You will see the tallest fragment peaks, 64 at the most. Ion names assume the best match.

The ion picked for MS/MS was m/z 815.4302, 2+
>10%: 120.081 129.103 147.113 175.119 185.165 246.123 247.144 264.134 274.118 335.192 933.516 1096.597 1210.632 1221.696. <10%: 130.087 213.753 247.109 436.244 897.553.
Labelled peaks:
147.113 → y1 +K
335.192 → y3 +ST
436.244 → y4 +T
933.516 → y9
1096.597 → y10 +Y
1210.632 → y11 +N
129.103 → y1-H2O
130.087 → y1-NH3
274.118 → b2-H2O
264.134 → a2
Peptide: QYKNYGVDILTSTK (confidence 0.90)
PTMs: none
Formula: C73H116N18O24
Share of listed intensity explained: 74%
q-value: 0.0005

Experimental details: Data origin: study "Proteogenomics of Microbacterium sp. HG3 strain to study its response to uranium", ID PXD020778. Source organism: Microbacterium sp. Experimental condition: strain: HG3. Digested with trypsin. Spectra from Q Exactive HF.